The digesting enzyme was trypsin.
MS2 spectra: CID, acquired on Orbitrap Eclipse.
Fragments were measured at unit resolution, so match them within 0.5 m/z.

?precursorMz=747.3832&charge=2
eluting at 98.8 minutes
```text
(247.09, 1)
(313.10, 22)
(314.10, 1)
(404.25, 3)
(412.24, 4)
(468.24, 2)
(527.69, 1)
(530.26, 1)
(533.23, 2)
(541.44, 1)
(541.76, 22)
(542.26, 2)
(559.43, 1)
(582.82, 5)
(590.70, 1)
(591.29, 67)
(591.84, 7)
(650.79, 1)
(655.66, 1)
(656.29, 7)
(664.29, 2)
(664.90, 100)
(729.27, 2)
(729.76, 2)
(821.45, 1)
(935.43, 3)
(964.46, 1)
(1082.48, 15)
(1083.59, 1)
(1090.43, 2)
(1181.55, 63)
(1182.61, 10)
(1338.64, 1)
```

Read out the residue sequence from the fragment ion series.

The uncharged mass of the precursor at m/z 747.3832 (2+) is 1492.752 Da.

Reading from the C-terminal end, the y series starts at water plus a proton (19.018):
y2 313.10: +294.08 = possibly F + F, or F + M(+15.99), or M + Y, or M(+15.99) + M(+15.99) (order not shown)
y3 412.24: +99.14 = V
y? 1090.43: +678.19 = residues left unassigned
Difference between MH+ and the last y ion: 403.33 = V with the terminal +304.21

b series from the N-terminal end, starting value H+ (1.007):
b1 404.25: +403.24 = V with the terminal +304.21
b? 821.45: +417.20 = residues left unassigned
b? 935.43: +113.98 = N
b? 1082.48: +147.05 = F
b? 1181.55: +99.07 = V
From the final b ion to the full peptide (MH+, water subtracted): 294.20 = possibly F + F, or F + M(+15.99), or M + Y, or M(+15.99) + M(+15.99) (order not shown)

Combined: (+304.21)-V[417.20 Da]NFV[294.08 Da]. These steps give only the mass of each gap.

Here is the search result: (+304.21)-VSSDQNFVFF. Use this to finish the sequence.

Gap 417.20 -> SSDQ (417.150)
Gap 294.08 -> FF (294.137)
Peptide mass: 1492.752 Da (calculated).

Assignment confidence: high
Ions assigned: 313.10 -> y2; 404.25 -> b1; 412.24 -> y3; 542.26 -> y4-NH3; 656.29 -> y5-NH3; 821.45 -> b5; 935.43 -> b6; 1082.48 -> b7; 1083.59 -> b7 13C; 1090.43 -> y9; 1181.55 -> b8; 1182.61 -> b8 13C